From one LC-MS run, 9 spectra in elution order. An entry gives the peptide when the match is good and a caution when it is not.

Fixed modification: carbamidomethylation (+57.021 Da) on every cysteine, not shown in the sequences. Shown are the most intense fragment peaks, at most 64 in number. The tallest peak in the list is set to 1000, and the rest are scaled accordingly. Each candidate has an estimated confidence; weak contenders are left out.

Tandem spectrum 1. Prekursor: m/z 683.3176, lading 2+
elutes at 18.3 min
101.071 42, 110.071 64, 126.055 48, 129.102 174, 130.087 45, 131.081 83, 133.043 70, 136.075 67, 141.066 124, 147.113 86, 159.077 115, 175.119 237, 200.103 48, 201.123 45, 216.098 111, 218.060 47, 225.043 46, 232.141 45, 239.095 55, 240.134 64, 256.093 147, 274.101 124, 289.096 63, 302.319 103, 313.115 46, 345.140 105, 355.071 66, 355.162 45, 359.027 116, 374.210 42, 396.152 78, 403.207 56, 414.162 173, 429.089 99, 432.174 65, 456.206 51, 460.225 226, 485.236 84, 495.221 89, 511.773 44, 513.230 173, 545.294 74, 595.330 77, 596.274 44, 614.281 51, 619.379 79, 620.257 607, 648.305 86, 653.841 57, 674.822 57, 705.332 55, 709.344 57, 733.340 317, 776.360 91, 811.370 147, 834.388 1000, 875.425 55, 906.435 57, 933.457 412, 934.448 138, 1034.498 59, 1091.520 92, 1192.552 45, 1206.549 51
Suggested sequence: GTDGTVTICGGNGR as its M+1 isotope
ID confidence: 99%
Other contenders: none close
Elemental formula: C52H89N19O22S | Monoisotopic mass: 1363.6150 Da | Bond coverage: 11 of 13 | Measured neutral mass: 1364.621 Da (M+1 peak)
Ion assignments:
101.071 42 "?", 110.071 64 "?", 126.055 48 "?", 129.102 174 "?", 130.087 45 "?", 131.081 83 "a2", 133.043 70 "Imm-C(cam)", 136.075 67 "?", 141.066 124 "b2-H2O", 147.113 86 "?", 159.077 115 "b2", 175.119 237 "y1", 200.103 48 "?", 201.123 45 "internal-TV", 216.098 111 "?", 218.060 47 "internal-CG", 225.043 46 "?", 232.141 45 "y2", 239.095 55 "?", 240.134 64 "?", 256.093 147 "b3-H2O", 274.101 124 "b3", 289.096 63 "?", 302.319 103 "?", 313.115 46 "b4-H2O", 345.140 105 "?", 355.071 66 "?", 355.162 45 "?", 359.027 116 "?", 374.210 42 "?", 396.152 78 "?", 403.207 56 "y4", 414.162 173 "b5-H2O", 429.089 99 "?", 432.174 65 "b5", 456.206 51 "?", 460.225 226 "y5", 485.236 84 "?", 495.221 89 "?", 511.773 44 "?", 513.230 173 "b6-H2O", 545.294 74 "?", 595.330 77 "?", 596.274 44 "?", 614.281 51 "b7-H2O", 619.379 79 "?", 620.257 607 "y6", 648.305 86 "?", 653.841 57 "?", 674.822 57 "?", 705.332 55 "?", 709.344 57 "?", 733.340 317 "y7", 776.360 91 "?", 811.370 147 "?", 834.388 1000 "y8", 875.425 55 "?", 906.435 57 "?", 933.457 412 "y9", 934.448 138 "?", 1034.498 59 "y10", 1091.520 92 "y11", 1192.552 45 "?", 1206.549 51 "y12"

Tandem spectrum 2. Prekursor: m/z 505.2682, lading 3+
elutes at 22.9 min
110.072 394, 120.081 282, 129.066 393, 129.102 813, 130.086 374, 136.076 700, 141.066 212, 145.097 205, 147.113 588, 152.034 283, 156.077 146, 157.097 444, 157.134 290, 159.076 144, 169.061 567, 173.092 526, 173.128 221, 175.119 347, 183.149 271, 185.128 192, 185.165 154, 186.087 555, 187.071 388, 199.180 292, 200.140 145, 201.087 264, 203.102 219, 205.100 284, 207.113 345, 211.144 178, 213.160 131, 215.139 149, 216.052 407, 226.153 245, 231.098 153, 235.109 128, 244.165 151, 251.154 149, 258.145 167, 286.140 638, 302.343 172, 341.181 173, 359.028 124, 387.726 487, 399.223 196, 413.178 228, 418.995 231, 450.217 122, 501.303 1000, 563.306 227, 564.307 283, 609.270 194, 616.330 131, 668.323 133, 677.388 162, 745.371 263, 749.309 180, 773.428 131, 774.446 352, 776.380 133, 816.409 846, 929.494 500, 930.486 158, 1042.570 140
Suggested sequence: GQGEVLIAEDPKEK as its M+1 isotope
ID confidence: 99%
Other contenders: none close
Elemental formula: C65H109N17O24 | Monoisotopic mass: 1511.7831 Da | Bond coverage: 8 of 13 | Measured neutral mass: 1512.783 Da (M+1 peak)
Ion assignments:
110.072 394 "?", 120.081 282 "?", 129.066 393 "?", 129.102 813 "y1-H2O", 130.086 374 "y1-NH3", 136.076 700 "?", 141.066 212 "?", 145.097 205 "?", 147.113 588 "y1", 152.034 283 "?", 156.077 146 "?", 157.097 444 "?", 157.134 290 "?", 159.076 144 "?", 169.061 567 "b2-NH3", 173.092 526 "?", 173.128 221 "?", 175.119 347 "?", 183.149 271 "?", 185.128 192 "?", 185.165 154 "?", 186.087 555 "b2", 187.071 388 "?", 199.180 292 "?", 200.140 145 "?", 201.087 264 "?", 203.102 219 "?", 205.100 284 "?", 207.113 345 "?", 211.144 178 "?", 213.160 131 "?", 215.139 149 "?", 216.052 407 "?", 226.153 245 "?", 231.098 153 "?", 235.109 128 "?", 244.165 151 "?", 251.154 149 "y4²⁺", 258.145 167 "y2-H2O", 286.140 638 "internal-GEV", 302.343 172 "?", 341.181 173 "internal-DPK", 359.028 124 "?", 387.726 487 "?", 399.223 196 "internal-GEVL", 413.178 228 "?", 418.995 231 "?", 450.217 122 "?", 501.303 1000 "y4", 563.306 227 "?", 564.307 283 "?", 609.270 194 "?", 616.330 131 "y5", 668.323 133 "?", 677.388 162 "?", 745.371 263 "y6", 749.309 180 "?", 773.428 131 "?", 774.446 352 "?", 776.380 133 "?", 816.409 846 "y7", 929.494 500 "y8", 930.486 158 "?", 1042.570 140 "y9"

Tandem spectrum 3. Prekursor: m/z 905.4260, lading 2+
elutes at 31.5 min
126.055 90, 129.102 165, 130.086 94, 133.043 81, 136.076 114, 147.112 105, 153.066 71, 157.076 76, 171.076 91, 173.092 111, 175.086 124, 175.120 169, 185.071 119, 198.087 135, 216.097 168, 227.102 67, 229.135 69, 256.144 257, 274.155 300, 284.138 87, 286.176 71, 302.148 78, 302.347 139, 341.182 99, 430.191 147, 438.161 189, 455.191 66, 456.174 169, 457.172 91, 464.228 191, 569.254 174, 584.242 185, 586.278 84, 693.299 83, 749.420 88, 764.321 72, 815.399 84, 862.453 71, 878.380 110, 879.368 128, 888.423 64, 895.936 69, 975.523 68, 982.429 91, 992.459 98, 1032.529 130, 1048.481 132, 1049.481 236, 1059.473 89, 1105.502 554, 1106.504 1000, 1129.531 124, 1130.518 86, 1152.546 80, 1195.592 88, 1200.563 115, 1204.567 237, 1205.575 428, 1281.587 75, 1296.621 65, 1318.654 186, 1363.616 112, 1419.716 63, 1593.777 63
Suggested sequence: TALCYAAENGHFEAVR as its M+1 isotope
ID confidence: 80%
Other contenders: VSQDVEGLTESSM[+15.9949]NLGK (5%)
The fragments do not clearly separate these candidates.
Measured neutral mass: 1808.837 Da (M+1 peak)
Ion assignments under the best match:
126.055 90 "?", 129.102 165 "?", 130.086 94 "?", 133.043 81 "Imm-C(cam)", 136.076 114 "Imm-Y", 147.112 105 "?", 153.066 71 "?", 157.076 76 "?", 171.076 91 "?", 173.092 111 "b2", 175.086 124 "?", 175.120 169 "y1", 185.071 119 "?", 198.087 135 "?", 216.097 168 "?", 227.102 67 "?", 229.135 69 "?", 256.144 257 "?", 274.155 300 "?", 284.138 87 "?", 286.176 71 "b3", 302.148 78 "?", 302.347 139 "?", 341.182 99 "?", 430.191 147 "?", 438.161 189 "?", 455.191 66 "?", 456.174 169 "?", 457.172 91 "?", 464.228 191 "?", 569.254 174 "?", 584.242 185 "?", 586.278 84 "?", 693.299 83 "?", 749.420 88 "?", 764.321 72 "?", 815.399 84 "?", 862.453 71 "?", 878.380 110 "?", 879.368 128 "?", 888.423 64 "?", 895.936 69 "?", 975.523 68 "?", 982.429 91 "?", 992.459 98 "?", 1032.529 130 "?", 1048.481 132 "?", 1049.481 236 "?", 1059.473 89 "?", 1105.502 554 "?", 1106.504 1000 "?", 1129.531 124 "y10", 1130.518 86 "?", 1152.546 80 "?", 1195.592 88 "?", 1200.563 115 "y11", 1204.567 237 "?", 1205.575 428 "?", 1281.587 75 "?", 1296.621 65 "?", 1318.654 186 "?", 1363.616 112 "y12", 1419.716 63 "?", 1593.777 63 "?"

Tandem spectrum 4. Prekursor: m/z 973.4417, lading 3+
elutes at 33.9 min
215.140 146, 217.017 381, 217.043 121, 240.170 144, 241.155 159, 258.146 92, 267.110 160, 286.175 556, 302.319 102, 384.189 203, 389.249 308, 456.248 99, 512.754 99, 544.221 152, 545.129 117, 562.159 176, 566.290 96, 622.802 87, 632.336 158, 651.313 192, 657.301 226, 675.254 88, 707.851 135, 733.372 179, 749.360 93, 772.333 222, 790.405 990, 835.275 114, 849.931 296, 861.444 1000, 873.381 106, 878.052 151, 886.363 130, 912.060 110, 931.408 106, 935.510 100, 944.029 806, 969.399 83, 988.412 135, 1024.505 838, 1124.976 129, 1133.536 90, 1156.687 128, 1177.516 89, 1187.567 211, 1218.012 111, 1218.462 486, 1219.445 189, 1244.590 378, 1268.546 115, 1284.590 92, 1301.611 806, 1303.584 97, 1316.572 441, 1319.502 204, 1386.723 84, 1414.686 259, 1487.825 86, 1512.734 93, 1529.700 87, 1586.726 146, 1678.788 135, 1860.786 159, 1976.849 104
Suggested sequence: ALTPTGQCIDNCGDLGGYYAGTNEGGKK as its M+1 isotope
ID confidence: 98%
Other contenders: none close
Elemental formula: C121H189N35O45S2 | Monoisotopic mass: 2916.3018 Da | Bond coverage: 16 of 27 | Measured neutral mass: 2917.303 Da (M+1 peak)
Ion assignments:
215.140 146 "internal-LT", 217.017 381 "?", 217.043 121 "?", 240.170 144 "?", 241.155 159 "?", 258.146 92 "?", 267.110 160 "?", 286.175 556 "b3", 302.319 102 "?", 384.189 203 "internal-PTGQ", 389.249 308 "y4", 456.248 99 "?", 512.754 99 "y10²⁺", 544.221 152 "internal-PTGQC", 545.129 117 "?", 562.159 176 "?", 566.290 96 "?", 622.802 87 "y12²⁺", 632.336 158 "y6", 651.313 192 "y13²⁺", 657.301 226 "internal-PTGQCI", 675.254 88 "?", 707.851 135 "y14²⁺", 733.372 179 "y7", 749.360 93 "?", 772.333 222 "?", 790.405 990 "y8", 835.275 114 "?", 849.931 296 "?", 861.444 1000 "y9", 873.381 106 "?", 878.052 151 "y25³⁺", 886.363 130 "?", 912.060 110 "?", 931.408 106 "?", 935.510 100 "?", 944.029 806 "?", 969.399 83 "?", 988.412 135 "y19²⁺", 1024.505 838 "y10", 1124.976 129 "y21²⁺", 1133.536 90 "?", 1156.687 128 "?", 1177.516 89 "?", 1187.567 211 "y11", 1218.012 111 "?", 1218.462 486 "?", 1219.445 189 "?", 1244.590 378 "y12", 1268.546 115 "?", 1284.590 92 "y13-NH3", 1301.611 806 "y13", 1303.584 97 "?", 1316.572 441 "y25²⁺", 1319.502 204 "?", 1386.723 84 "?", 1414.686 259 "y14", 1487.825 86 "?", 1512.734 93 "?", 1529.700 87 "y15", 1586.726 146 "y16", 1678.788 135 "?", 1860.786 159 "y18", 1976.849 104 "?"

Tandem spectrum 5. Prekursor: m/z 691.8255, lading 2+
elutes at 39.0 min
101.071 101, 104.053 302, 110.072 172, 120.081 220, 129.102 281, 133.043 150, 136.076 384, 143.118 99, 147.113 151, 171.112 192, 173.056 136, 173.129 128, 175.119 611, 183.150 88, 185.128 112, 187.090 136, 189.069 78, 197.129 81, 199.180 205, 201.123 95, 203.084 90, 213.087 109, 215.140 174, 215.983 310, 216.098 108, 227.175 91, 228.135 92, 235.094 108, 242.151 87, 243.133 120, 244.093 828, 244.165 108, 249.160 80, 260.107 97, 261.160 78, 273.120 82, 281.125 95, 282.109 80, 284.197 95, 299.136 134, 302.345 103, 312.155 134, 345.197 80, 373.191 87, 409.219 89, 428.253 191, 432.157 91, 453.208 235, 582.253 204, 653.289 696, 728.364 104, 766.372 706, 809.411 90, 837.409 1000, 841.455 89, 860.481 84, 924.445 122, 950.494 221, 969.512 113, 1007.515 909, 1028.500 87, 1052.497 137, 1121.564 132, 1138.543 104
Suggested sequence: GDAMGLAIAEYDR as its M+1 isotope
ID confidence: 99%
Other contenders: none close
Elemental formula: C58H92N16O21S | Monoisotopic mass: 1380.6344 Da | Bond coverage: 10 of 12 | Organism: Giardia duodenalis | Measured neutral mass: 1381.636 Da (M+1 peak)
Ion assignments:
101.071 101 "?", 104.053 302 "Imm-M", 110.072 172 "?", 120.081 220 "?", 129.102 281 "?", 133.043 150 "?", 136.076 384 "Imm-Y", 143.118 99 "internal-GL-CO", 147.113 151 "?", 171.112 192 "internal-GL", 173.056 136 "b2", 173.129 128 "?", 175.119 611 "y1", 183.150 88 "?", 185.128 112 "internal-LA", 187.090 136 "?", 189.069 78 "internal-MG", 197.129 81 "?", 199.180 205 "?", 201.123 95 "?", 203.084 90 "internal-AM", 213.087 109 "?", 215.140 174 "?", 215.983 310 "?", 216.098 108 "a3", 227.175 91 "?", 228.135 92 "?", 235.094 108 "?", 242.151 87 "internal-GLA", 243.133 120 "?", 244.093 828 "b3", 244.165 108 "?", 249.160 80 "?", 260.107 97 "internal-AMG", 261.160 78 "?", 273.120 82 "y2-NH3", 281.125 95 "?", 282.109 80 "?", 284.197 95 "?", 299.136 134 "?", 302.345 103 "?", 312.155 134 "?", 345.197 80 "?", 373.191 87 "internal-AMGL", 409.219 89 "?", 428.253 191 "?", 432.157 91 "b5", 453.208 235 "y3", 582.253 204 "y4", 653.289 696 "y5", 728.364 104 "?", 766.372 706 "y6", 809.411 90 "?", 837.409 1000 "y7", 841.455 89 "?", 860.481 84 "?", 924.445 122 "?", 950.494 221 "y8", 969.512 113 "?", 1007.515 909 "y9", 1028.500 87 "?", 1052.497 137 "?", 1121.564 132 "?", 1138.543 104 "?"

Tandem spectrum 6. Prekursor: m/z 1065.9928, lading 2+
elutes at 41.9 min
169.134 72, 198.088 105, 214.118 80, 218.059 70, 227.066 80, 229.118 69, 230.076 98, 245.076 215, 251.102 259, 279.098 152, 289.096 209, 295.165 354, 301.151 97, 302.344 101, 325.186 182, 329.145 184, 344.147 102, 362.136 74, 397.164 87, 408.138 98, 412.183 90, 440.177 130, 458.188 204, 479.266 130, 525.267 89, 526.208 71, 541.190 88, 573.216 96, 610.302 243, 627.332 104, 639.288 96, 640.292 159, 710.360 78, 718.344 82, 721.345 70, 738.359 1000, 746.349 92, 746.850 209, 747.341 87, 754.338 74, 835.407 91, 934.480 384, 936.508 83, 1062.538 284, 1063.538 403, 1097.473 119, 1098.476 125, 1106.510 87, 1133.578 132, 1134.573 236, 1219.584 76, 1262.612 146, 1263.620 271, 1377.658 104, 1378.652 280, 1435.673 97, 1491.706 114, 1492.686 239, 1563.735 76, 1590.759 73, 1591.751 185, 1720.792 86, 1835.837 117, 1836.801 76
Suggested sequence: VLEHMQPVQAEDGGVEDYL as its M+2 isotope
ID confidence: 80%
Other contenders: VLEHMQPVQ[+0.9840]AEDGGVEDYL as its M+1 isotope (10%)
Either deamidation, or the instrument picked a heavier isotope.
Measured neutral mass: 2129.971 Da (M+2 peak)
Ion assignments under the best match:
169.134 72 "?", 198.088 105 "?", 214.118 80 "internal-GGV", 218.059 70 "?", 227.066 80 "?", 229.118 69 "?", 230.076 98 "internal-DGG", 245.076 215 "?", 251.102 259 "?", 279.098 152 "?", 289.096 209 "?", 295.165 354 "y2", 301.151 97 "?", 302.344 101 "?", 325.186 182 "internal-QPV", 329.145 184 "internal-QAE", 344.147 102 "internal-VED", 362.136 74 "?", 397.164 87 "internal-HMQ", 408.138 98 "internal-EDY", 412.183 90 "?", 440.177 130 "?", 458.188 204 "?", 479.266 130 "b4", 525.267 89 "internal-PVQAE", 526.208 71 "internal-EHMQ", 541.190 88 "?", 573.216 96 "?", 610.302 243 "b5", 627.332 104 "?", 639.288 96 "?", 640.292 159 "internal-PVQAED", 710.360 78 "?", 718.344 82 "?", 721.345 70 "?", 738.359 1000 "b6", 746.349 92 "b14²⁺", 746.850 209 "b14²⁺ M+1", 747.341 87 "?", 754.338 74 "?", 835.407 91 "b7", 934.480 384 "b8", 936.508 83 "?", 1062.538 284 "b9", 1063.538 403 "b9 M+1", 1097.473 119 "?", 1098.476 125 "?", 1106.510 87 "?", 1133.578 132 "b10", 1134.573 236 "b10 M+1", 1219.584 76 "?", 1262.612 146 "b11", 1263.620 271 "b11 M+1", 1377.658 104 "b12", 1378.652 280 "b12 M+1", 1435.673 97 "?", 1491.706 114 "?", 1492.686 239 "?", 1563.735 76 "?", 1590.759 73 "b15", 1591.751 185 "b15 M+1", 1720.792 86 "?", 1835.837 117 "?", 1836.801 76 "?"

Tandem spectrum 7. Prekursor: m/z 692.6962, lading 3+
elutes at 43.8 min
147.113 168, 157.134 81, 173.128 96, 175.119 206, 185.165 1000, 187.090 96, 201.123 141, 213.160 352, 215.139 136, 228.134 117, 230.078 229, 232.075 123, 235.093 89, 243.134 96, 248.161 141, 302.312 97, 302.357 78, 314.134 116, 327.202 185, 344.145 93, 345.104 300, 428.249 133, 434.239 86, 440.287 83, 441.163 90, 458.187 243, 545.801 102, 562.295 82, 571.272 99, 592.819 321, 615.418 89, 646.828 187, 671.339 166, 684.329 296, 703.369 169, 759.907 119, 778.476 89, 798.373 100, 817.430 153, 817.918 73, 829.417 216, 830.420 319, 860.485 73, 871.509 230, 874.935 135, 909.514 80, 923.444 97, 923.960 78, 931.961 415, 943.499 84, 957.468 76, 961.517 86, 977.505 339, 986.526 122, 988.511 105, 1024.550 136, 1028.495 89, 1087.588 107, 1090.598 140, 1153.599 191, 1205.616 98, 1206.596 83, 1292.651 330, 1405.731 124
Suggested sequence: VLNDDLLSDIGTKEQWTK as its M+1 isotope
ID confidence: 99%
Other contenders: none close
Elemental formula: C91H147N23O32 | Monoisotopic mass: 2074.0582 Da | Bond coverage: 14 of 17 | Organism: Giardia duodenalis | Measured neutral mass: 2075.067 Da (M+1 peak)
Ion assignments:
147.113 168 "y1", 157.134 81 "?", 173.128 96 "internal-LS-CO", 175.119 206 "?", 185.165 1000 "a2", 187.090 96 "?", 201.123 141 "internal-LS", 213.160 352 "b2", 215.139 136 "?", 228.134 117 "internal-LN", 230.078 229 "internal-ND", 232.075 123 "?", 235.093 89 "?", 243.134 96 "?", 248.161 141 "y2", 302.312 97 "?", 302.357 78 "?", 314.134 116 "?", 327.202 185 "b3", 344.145 93 "internal-DDL", 345.104 300 "internal-NDD", 428.249 133 "?", 434.239 86 "y3", 440.287 83 "?", 441.163 90 "?", 458.187 243 "internal-LNDD", 545.801 102 "y9²⁺", 562.295 82 "y4", 571.272 99 "?", 592.819 321 "?", 615.418 89 "?", 646.828 187 "y11²⁺", 671.339 166 "?", 684.329 296 "?", 703.369 169 "y12²⁺", 759.907 119 "y13²⁺", 778.476 89 "?", 798.373 100 "?", 817.430 153 "y14²⁺", 817.918 73 "?", 829.417 216 "?", 830.420 319 "?", 860.485 73 "?", 871.509 230 "?", 874.935 135 "y15²⁺", 909.514 80 "?", 923.444 97 "y16-NH3²⁺", 923.960 78 "?", 931.961 415 "y16²⁺", 943.499 84 "?", 957.468 76 "?", 961.517 86 "?", 977.505 339 "y8", 986.526 122 "?", 988.511 105 "y17²⁺", 1024.550 136 "?", 1028.495 89 "?", 1087.588 107 "?", 1090.598 140 "y9", 1153.599 191 "?", 1205.616 98 "y10", 1206.596 83 "?", 1292.651 330 "y11", 1405.731 124 "y12"

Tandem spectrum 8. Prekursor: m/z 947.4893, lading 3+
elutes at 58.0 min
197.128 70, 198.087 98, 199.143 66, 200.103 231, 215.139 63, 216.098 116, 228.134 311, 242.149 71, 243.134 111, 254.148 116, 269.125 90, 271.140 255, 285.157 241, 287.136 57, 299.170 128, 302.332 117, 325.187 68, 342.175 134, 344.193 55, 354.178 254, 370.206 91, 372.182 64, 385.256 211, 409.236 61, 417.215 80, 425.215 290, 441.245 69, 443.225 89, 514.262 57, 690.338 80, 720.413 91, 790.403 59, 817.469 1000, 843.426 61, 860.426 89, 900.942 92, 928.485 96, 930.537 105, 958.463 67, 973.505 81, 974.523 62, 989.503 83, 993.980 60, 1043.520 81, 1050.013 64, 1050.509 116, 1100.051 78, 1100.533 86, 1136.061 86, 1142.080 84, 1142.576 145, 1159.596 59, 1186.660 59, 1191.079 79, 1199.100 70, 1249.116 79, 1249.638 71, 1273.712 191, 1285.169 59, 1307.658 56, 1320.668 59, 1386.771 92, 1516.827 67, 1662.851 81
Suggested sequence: AQAAVQAVLADDMALVLDDNSEPIGRR as its M+2 isotope
ID confidence: 90%
Other contenders: none close
Elemental formula: C119H200N36O42S | Monoisotopic mass: 2837.4342 Da | Bond coverage: 12 of 26 | Measured neutral mass: 2839.446 Da (M+2 peak)
Ion assignments:
197.128 70 "?", 198.087 98 "?", 199.143 66 "?", 200.103 231 "b2", 215.139 63 "?", 216.098 116 "?", 228.134 311 "?", 242.149 71 "internal-AAV", 243.134 111 "?", 254.148 116 "?", 269.125 90 "?", 271.140 255 "b3", 285.157 241 "?", 287.136 57 "?", 299.170 128 "internal-AVQ", 302.332 117 "?", 325.187 68 "?", 342.175 134 "b4", 344.193 55 "?", 354.178 254 "?", 370.206 91 "internal-QAAV", 372.182 64 "?", 385.256 211 "?", 409.236 61 "?", 417.215 80 "?", 425.215 290 "?", 441.245 69 "b5", 443.225 89 "?", 514.262 57 "?", 690.338 80 "?", 720.413 91 "?", 790.403 59 "?", 817.469 1000 "?", 843.426 61 "y15²⁺", 860.426 89 "?", 900.942 92 "y16²⁺", 928.485 96 "y8", 930.537 105 "?", 958.463 67 "y17²⁺", 973.505 81 "?", 974.523 62 "?", 989.503 83 "?", 993.980 60 "y18²⁺", 1043.520 81 "y9", 1050.013 64 "?", 1050.509 116 "y19²⁺", 1100.051 78 "y20²⁺", 1100.533 86 "?", 1136.061 86 "?", 1142.080 84 "?", 1142.576 145 "?", 1159.596 59 "?", 1186.660 59 "?", 1191.079 79 "y22-NH3²⁺", 1199.100 70 "?", 1249.116 79 "y23²⁺", 1249.638 71 "?", 1273.712 191 "?", 1285.169 59 "?", 1307.658 56 "?", 1320.668 59 "?", 1386.771 92 "?", 1516.827 67 "?", 1662.851 81 "b17-H2O"

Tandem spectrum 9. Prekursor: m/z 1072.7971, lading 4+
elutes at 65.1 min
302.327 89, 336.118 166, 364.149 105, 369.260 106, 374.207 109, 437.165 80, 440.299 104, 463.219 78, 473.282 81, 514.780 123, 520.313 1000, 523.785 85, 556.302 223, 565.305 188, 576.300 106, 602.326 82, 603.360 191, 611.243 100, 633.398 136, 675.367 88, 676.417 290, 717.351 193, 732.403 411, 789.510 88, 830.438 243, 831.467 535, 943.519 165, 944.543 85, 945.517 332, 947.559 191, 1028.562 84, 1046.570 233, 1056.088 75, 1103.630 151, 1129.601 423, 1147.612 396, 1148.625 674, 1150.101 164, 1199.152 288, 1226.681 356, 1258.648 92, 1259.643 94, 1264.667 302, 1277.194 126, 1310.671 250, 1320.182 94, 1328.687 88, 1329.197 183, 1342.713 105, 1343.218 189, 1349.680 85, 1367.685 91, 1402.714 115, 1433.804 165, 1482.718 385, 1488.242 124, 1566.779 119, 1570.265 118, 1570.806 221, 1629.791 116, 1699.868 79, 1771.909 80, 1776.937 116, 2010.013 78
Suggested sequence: RLVAYEVNTTYGDFQMTPLMLAAEHGSTAAVSNLLPYLK as its M+3 isotope
ID confidence: 90%
Other contenders: RLVAYEVNTTYGDFQ[+0.9840]MTPLMLAAEHGSTAAVSNLLPYLK as its M+2 isotope (10%)
Either deamidation, or the instrument picked a heavier isotope.
Elemental formula: C193H302N48O58S2 | Monoisotopic mass: 4284.1599 Da | Bond coverage: 19 of 38 | Measured neutral mass: 4287.159 Da (M+3 peak)
Ion assignments under the best match:
302.327 89 "?", 336.118 166 "internal-YGD", 364.149 105 "internal-AYE", 369.260 106 "b3", 374.207 109 "internal-LPY", 437.165 80 "internal-TYGD", 440.299 104 "b4", 463.219 78 "internal-VAYE", 473.282 81 "?", 514.780 123 "b9-H2O²⁺", 520.313 1000 "y4", 523.785 85 "b9²⁺", 556.302 223 "?", 565.305 188 "b10-H2O²⁺", 576.300 106 "?", 602.326 82 "?", 603.360 191 "b5", 611.243 100 "?", 633.398 136 "y5", 675.367 88 "?", 676.417 290 "?", 717.351 193 "?", 732.403 411 "b6", 789.510 88 "?", 830.438 243 "?", 831.467 535 "b7", 943.519 165 "?", 944.543 85 "?", 945.517 332 "b8", 947.559 191 "y8", 1028.562 84 "b9-H2O", 1046.570 233 "b9", 1056.088 75 "?", 1103.630 151 "?", 1129.601 423 "b10-H2O", 1147.612 396 "b10", 1148.625 674 "y22²⁺", 1150.101 164 "?", 1199.152 288 "y23²⁺", 1226.681 356 "?", 1258.648 92 "?", 1259.643 94 "?", 1264.667 302 "y24²⁺", 1277.194 126 "?", 1310.671 250 "b11", 1320.182 94 "y25-NH3²⁺", 1328.687 88 "y25²⁺", 1329.197 183 "y25²⁺ M+1", 1342.713 105 "?", 1343.218 189 "?", 1349.680 85 "b12-H2O", 1367.685 91 "b12", 1402.714 115 "?", 1433.804 165 "y14", 1482.718 385 "b13", 1488.242 124 "y28²⁺", 1566.779 119 "?", 1570.265 118 "?", 1570.806 221 "?", 1629.791 116 "b14", 1699.868 79 "?", 1771.909 80 "?", 1776.937 116 "?", 2010.013 78 "?"

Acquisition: The sample originates from Giardia duodenalis assemblage B. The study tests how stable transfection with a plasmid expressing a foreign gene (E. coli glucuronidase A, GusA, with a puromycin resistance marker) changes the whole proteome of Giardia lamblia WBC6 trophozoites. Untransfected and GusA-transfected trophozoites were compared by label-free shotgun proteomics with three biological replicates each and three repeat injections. The sample: strain: WBC6; material: trophozoites; genotype: wild type (untransfected); medium: modified TYI-S-33. Digest: trypsin. The mass spectrometer used was Q Exactive HF, with HCD as the fragmentation method.